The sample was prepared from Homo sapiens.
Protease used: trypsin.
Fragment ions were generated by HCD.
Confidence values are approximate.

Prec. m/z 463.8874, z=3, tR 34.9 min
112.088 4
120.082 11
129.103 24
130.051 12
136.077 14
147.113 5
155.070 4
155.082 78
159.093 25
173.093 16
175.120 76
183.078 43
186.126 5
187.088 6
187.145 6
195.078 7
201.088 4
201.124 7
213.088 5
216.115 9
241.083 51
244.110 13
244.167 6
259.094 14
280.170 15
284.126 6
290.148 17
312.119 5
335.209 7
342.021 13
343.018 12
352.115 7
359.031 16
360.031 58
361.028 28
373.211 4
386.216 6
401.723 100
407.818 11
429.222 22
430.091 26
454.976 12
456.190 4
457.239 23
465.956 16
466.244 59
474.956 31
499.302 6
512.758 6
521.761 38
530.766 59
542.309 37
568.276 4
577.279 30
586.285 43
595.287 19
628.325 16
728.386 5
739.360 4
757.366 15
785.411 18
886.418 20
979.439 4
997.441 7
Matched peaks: imm. R-NH3 at 112.088, imm. W at 159.093, a2 at 173.093, y1 at 175.120, b2-H2O at 183.078, b2 at 201.088, int. GW-CO at 216.115, int. EE-H2O at 241.083, int. GW at 244.110, int. EE at 259.094, y4^2 at 280.170, y2 at 290.148, b3-H2O at 312.119, y5^2 at 373.211, y6^2 at 401.723, y3-NH3 at 429.222, y7-H2O^2 at 457.239, y7^2 at 466.244, y8-H2O^2 at 521.761, y8^2 at 530.766, y4-NH3 at 542.309, y9-H2O^2 at 586.285, y9^2 at 595.287, y5-NH3 at 728.386, y6-NH3 at 785.411
Best hit: EAEEEGWLRDR [high]
Chemical formula: C58H88N18O22; Theoretical neutral mass: 1388.6321 Da; Mass error: +6.0 ppm; Share of listed intensity explained: 56%; Protein: Dynein regulatory complex protein 10 (IQCD, Q96DY2); Location: 120-130; Observed mass: 1388.640 Da; Stretches of unproven order: E1-A2, L8-R9